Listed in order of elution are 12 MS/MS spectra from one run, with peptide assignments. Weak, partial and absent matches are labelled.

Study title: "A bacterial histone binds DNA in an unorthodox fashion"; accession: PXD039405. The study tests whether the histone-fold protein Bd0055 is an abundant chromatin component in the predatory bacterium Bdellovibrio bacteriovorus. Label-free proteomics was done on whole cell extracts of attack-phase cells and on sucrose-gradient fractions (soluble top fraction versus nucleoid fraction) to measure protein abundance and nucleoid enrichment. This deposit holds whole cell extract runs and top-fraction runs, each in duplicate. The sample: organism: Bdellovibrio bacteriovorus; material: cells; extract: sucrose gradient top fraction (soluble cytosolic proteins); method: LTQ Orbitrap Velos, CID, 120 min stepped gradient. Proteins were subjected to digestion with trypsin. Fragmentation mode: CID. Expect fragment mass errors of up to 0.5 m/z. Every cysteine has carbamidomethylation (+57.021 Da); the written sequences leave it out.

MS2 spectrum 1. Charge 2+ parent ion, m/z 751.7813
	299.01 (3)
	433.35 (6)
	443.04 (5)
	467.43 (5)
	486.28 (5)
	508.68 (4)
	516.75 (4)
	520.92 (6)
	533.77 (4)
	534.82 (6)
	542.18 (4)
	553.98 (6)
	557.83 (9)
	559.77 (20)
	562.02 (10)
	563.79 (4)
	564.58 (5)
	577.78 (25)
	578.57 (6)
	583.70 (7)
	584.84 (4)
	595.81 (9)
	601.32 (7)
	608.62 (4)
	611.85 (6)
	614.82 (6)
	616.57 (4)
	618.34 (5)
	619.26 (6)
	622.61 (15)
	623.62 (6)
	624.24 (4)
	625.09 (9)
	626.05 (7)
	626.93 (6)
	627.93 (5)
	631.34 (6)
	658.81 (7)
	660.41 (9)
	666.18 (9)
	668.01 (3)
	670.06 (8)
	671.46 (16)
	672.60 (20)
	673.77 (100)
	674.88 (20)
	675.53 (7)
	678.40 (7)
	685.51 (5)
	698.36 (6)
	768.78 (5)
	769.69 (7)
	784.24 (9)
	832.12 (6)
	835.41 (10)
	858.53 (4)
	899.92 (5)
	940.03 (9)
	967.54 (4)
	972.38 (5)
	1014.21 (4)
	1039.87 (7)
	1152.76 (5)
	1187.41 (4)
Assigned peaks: none
Candidates: none found

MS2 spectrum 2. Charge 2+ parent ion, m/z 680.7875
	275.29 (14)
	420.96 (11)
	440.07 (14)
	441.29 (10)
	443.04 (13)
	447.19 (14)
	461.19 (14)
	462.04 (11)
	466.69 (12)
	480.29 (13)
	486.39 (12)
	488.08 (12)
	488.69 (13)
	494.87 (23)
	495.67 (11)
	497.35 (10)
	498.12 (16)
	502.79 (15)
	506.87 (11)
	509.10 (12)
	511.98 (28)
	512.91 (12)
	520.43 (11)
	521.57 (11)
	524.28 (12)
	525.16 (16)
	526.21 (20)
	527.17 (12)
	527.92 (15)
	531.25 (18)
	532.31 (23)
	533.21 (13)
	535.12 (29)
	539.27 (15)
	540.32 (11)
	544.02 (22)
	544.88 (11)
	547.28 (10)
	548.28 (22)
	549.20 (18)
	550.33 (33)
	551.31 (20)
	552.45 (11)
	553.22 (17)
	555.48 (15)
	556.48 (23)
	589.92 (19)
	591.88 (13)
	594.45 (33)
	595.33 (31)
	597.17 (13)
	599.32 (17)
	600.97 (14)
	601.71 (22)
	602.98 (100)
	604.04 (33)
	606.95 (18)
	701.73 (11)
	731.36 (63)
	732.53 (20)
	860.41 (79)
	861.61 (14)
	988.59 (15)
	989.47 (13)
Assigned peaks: none
Candidates: not identified

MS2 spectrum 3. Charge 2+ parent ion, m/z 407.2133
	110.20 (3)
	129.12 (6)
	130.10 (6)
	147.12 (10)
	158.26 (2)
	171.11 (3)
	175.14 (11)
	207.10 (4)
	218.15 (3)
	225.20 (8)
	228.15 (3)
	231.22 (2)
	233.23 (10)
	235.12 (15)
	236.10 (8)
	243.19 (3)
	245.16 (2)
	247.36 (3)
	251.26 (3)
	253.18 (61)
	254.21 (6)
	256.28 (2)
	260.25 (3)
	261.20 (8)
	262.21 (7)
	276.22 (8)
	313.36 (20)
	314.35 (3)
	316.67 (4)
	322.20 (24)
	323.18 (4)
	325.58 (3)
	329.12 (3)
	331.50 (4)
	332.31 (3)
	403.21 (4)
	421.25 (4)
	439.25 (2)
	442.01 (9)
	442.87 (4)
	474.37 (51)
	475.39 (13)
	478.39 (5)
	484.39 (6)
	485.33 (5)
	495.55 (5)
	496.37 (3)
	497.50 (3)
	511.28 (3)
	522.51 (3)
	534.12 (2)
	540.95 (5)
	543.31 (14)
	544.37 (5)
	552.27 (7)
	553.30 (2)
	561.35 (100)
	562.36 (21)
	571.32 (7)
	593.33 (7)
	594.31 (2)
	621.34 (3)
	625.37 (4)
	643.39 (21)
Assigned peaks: {"H immonium": 110.20, "y1": 175.14, "a2": 225.20, "b2-H2O": 235.12, "y2-NH3": 245.16, "b2": 253.18, "y2": 262.21, "b3-H2O": 322.20, "b4-H2O": 421.25, "b4": 439.25, "y4": 474.37, "y4+i": 475.39, "y5-H2O": 543.31, "b5": 552.27, "b5+i": 553.30, "y5": 561.35, "y5+i": 562.36, "b6-H2O": 621.34}
Candidates:
  DHSVLSR 80%

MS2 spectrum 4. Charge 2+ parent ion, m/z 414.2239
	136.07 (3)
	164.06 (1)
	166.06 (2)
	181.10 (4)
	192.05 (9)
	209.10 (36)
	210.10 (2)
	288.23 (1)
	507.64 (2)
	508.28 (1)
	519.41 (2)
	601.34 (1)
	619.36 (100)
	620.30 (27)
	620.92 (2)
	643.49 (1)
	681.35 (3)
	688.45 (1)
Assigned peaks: {"a2": 181.10, "b2-NH3": 192.05, "b2": 209.10, "y5": 619.36, "y5+i": 620.30, "b6": 681.35}
Candidates:
  AHPEVFK 55%

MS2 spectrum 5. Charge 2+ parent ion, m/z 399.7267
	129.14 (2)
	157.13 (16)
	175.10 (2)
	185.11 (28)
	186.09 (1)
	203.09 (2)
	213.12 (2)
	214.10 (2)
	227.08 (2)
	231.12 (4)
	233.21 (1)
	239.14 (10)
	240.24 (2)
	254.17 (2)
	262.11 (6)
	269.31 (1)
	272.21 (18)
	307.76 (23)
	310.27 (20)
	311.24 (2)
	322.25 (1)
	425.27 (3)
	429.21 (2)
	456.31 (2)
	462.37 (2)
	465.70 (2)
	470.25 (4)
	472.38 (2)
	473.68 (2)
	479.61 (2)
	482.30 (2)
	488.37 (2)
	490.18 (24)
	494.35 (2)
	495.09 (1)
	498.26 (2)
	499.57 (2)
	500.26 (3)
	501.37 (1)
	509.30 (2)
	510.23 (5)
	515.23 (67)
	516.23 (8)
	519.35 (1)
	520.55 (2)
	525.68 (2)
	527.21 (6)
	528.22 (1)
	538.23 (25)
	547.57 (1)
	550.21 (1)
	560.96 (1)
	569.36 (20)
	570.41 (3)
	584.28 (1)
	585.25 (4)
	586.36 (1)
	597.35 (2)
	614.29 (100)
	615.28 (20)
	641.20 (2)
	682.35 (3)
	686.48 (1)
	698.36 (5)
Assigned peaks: {"a2 or y1-H2O": 157.13, "b2": 185.11, "y2-H2O": 254.17, "y2": 272.21, "y5^2": 307.76, "b5-NH3": 510.23, "y4": 515.23, "y4+i": 516.23, "b5": 527.21, "b5+i": 528.22, "y5": 614.29, "y5+i": 615.28}
Candidates:
  ALVNEPR 60%

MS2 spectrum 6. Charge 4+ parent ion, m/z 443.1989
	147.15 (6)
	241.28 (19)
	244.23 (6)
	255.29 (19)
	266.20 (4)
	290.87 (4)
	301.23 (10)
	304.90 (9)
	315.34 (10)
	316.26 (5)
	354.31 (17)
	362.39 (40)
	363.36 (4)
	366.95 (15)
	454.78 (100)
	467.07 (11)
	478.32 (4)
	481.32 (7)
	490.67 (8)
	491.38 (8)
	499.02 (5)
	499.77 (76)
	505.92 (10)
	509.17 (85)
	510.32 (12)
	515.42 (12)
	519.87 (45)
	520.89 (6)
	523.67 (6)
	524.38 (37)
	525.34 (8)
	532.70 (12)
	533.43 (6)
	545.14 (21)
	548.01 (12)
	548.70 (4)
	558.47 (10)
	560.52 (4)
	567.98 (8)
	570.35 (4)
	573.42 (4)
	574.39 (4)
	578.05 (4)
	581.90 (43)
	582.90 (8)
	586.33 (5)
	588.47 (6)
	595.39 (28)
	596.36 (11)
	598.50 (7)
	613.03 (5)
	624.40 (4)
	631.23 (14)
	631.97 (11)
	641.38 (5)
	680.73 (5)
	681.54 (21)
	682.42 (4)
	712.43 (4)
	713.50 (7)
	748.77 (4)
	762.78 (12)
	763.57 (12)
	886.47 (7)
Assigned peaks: none
Candidates: unassigned

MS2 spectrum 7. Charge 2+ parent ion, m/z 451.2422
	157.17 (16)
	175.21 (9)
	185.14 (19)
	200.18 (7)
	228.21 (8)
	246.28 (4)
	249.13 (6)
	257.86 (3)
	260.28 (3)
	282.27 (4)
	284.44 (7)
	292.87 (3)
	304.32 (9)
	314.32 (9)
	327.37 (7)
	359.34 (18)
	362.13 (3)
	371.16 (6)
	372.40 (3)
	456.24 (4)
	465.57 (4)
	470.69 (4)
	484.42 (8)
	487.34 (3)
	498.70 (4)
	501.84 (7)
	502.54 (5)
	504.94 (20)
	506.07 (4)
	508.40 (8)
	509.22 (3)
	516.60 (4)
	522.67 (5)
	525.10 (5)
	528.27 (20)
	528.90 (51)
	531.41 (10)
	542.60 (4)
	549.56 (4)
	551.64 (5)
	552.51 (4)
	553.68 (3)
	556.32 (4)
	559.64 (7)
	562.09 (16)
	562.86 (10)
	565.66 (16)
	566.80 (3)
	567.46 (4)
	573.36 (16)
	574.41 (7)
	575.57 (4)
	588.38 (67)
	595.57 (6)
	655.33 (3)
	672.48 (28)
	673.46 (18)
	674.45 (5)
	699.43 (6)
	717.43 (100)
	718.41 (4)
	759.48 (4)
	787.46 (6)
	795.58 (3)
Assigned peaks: {"y1-H2O or a2": 157.17, "y1": 175.21, "b2": 185.14, "y2": 304.32, "b3": 314.32, "y6^2": 359.34, "b5": 484.42, "y4": 531.41, "y5": 588.38, "y6": 717.43, "y6+i": 718.41}
Candidates:
  ALEGLNER 80%

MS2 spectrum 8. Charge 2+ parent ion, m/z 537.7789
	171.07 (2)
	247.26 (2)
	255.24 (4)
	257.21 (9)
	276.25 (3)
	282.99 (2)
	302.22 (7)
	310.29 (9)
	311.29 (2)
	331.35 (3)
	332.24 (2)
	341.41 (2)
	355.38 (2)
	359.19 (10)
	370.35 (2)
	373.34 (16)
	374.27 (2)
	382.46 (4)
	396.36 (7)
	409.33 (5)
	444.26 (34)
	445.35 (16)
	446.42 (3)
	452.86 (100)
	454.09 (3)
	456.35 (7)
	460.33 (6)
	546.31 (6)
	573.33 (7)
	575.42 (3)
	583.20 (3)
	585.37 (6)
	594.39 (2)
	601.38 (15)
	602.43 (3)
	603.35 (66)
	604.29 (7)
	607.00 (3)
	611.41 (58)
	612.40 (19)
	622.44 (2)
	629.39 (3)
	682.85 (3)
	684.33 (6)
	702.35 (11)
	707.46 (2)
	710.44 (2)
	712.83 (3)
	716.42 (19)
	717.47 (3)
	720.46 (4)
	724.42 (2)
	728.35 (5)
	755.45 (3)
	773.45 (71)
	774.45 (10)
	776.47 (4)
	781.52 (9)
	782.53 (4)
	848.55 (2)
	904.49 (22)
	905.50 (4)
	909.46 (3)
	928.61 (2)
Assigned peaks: none
Candidates: unidentified

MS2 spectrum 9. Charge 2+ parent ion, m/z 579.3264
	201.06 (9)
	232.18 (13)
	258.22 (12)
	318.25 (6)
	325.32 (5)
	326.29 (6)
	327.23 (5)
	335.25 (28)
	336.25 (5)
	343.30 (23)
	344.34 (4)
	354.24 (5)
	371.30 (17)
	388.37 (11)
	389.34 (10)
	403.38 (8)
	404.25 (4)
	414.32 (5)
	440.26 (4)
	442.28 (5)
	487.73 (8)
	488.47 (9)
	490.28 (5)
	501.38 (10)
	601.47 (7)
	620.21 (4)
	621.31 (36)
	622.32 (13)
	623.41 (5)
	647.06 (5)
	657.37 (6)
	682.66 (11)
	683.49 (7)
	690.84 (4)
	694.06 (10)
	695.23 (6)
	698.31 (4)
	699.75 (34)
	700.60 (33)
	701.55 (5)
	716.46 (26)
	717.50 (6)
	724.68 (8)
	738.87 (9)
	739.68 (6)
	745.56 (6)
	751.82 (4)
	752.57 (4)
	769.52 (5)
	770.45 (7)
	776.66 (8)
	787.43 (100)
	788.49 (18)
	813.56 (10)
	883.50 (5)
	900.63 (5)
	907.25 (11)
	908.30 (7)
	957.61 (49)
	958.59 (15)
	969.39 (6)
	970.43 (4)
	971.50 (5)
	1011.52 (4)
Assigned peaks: {"b2": 201.06, "b3": 258.22, "a4": 343.30, "b4": 371.30, "y3": 389.34, "a5": 414.32, "b5": 442.28, "y4": 488.47, "y5": 601.47, "y6": 716.46, "y6+i": 717.50, "y7-NH3": 770.45, "y7": 787.43, "y7+i": 788.49, "y8-NH3": 883.50, "y8": 900.63, "y9": 957.61, "y9+i": 958.59, "b10": 1011.52}
Candidates:
  AEGIADIVLEK 95%
Error: +3.7 ppm; Intensity explained: 45%; Protein: GNAT family N-acetyltransferase (B9G79_15460, A0A1Z3NBL3); Taxon: Bdellovibrio bacteriovorus

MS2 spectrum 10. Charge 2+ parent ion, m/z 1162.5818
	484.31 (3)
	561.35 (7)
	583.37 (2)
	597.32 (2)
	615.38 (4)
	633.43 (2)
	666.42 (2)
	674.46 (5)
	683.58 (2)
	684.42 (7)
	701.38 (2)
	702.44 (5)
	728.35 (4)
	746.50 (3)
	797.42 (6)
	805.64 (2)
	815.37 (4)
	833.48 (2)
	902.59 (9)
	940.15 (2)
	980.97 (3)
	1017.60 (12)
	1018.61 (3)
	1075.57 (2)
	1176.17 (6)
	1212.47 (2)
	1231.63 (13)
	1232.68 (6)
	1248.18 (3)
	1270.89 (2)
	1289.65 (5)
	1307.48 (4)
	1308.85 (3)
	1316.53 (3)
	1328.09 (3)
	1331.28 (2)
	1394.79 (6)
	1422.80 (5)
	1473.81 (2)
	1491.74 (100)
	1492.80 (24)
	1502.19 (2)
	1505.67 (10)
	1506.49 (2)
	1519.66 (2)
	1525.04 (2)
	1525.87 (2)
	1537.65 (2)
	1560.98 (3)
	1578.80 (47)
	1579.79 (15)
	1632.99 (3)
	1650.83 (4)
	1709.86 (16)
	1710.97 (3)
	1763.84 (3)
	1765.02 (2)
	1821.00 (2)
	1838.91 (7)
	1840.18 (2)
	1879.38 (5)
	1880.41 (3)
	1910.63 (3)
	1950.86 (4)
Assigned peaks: none
Candidates: no confident match

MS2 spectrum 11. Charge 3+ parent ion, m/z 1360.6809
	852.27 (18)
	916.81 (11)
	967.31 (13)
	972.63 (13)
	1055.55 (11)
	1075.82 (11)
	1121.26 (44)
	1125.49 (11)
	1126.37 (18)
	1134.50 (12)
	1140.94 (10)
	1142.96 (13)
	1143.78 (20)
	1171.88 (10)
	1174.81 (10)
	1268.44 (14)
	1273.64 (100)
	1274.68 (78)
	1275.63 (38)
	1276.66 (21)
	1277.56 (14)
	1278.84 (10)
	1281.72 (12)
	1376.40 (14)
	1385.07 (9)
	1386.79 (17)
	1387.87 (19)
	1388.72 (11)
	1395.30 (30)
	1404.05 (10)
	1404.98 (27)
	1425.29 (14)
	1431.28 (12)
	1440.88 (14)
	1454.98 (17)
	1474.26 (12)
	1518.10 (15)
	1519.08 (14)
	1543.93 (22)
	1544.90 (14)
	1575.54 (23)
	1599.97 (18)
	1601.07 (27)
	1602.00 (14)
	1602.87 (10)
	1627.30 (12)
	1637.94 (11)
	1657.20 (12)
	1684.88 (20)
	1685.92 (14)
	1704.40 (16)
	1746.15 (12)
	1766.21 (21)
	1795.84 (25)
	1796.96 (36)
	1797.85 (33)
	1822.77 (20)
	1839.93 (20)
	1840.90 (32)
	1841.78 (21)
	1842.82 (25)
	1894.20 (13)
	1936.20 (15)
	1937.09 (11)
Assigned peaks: none
Candidates: unidentified

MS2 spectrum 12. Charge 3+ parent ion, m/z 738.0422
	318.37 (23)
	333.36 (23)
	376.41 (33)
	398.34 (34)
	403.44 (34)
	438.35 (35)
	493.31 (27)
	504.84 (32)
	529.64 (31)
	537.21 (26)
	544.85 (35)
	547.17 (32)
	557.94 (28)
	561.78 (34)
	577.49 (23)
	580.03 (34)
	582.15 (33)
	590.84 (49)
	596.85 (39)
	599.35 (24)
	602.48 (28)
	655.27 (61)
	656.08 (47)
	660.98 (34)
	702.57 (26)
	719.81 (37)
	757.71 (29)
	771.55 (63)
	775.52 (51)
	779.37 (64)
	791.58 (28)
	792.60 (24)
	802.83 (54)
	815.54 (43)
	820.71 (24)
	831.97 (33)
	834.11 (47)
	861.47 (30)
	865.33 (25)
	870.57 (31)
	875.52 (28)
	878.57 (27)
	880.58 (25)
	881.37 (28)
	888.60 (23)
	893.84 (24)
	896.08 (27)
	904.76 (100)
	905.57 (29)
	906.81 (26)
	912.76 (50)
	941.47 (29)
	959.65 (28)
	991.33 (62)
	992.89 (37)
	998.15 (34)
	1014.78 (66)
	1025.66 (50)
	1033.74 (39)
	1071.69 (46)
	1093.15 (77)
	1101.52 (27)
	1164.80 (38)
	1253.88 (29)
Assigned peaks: none
Candidates: unidentified